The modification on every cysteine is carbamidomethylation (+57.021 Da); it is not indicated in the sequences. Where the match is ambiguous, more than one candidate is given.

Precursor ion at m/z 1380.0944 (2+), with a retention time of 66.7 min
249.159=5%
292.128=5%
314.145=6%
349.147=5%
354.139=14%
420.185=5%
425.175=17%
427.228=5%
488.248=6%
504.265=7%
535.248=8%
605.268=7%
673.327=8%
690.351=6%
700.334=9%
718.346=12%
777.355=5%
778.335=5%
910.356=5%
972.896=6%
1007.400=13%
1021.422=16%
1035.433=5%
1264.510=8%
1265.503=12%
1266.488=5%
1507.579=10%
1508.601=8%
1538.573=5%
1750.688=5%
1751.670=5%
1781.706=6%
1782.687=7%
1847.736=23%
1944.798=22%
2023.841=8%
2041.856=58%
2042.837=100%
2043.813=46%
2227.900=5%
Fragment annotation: 504.265 (y4) | 777.355 (y7) | 1035.433 (y9) | 1264.510 (y12) | 1507.579 (y15) | 1750.688 (y18) | 1847.736 (y19) | 1944.798 (y20) | 972.896 (y20^2+) | 2041.856 (y21) | 1021.422 (y21^2+) | 718.346 (b8) | 2023.841 (y21-H2O) | 700.334 (b8-H2O) | 249.159 (a2) | 690.351 (a8) | 314.145 (int(QGAG)) | 349.147 (int(YQG)) | 420.185 (int(YQGA)) | 535.248 (int(PPPGGE)) | 1265.503 (y12 isotope)
Putative peptide: IYQGAGGAPPPGGEGGEGGDEEGSEKDEL
How sure: fairly confident
Modifications: none; Formula: C114H171N31O49; Monoisotopic mass: 2758.1842 Da; From protein: HSPA5 (MEDL_40066, A0A8S3T5E1); Protein positions: 651-679; Protein's organism: Mytilus edulis; Observed mass: 2758.174 Da

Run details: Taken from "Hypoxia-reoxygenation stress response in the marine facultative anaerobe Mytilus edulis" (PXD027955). Taxon: Mytilus edulis. Sample details: material: digestive gland mitochondria; extract: phosphoprotein enrichment; treatment: normoxic control. Proteins were subjected to digestion with trypsin. The instrument in this experiment was Q Exactive.